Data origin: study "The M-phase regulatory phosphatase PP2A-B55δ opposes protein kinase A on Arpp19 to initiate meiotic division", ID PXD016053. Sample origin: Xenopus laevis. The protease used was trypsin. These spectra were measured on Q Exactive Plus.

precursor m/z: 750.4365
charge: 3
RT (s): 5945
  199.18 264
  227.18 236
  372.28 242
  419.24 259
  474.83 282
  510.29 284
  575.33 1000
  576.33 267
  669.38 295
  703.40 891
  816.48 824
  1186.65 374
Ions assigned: 419.24 y3+ | 575.33 y5+ | 703.40 y6+ | 816.48 y7+ | 1186.65 y11+ | 227.18 b2+ | 669.38 b6+ | 199.18 a2+ | 510.29 int. PIAID
Leading candidate: LLEELAPIAIDAALLQGVLMR - probable, 90%
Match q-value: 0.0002
Neutral mass: 2248.288 Da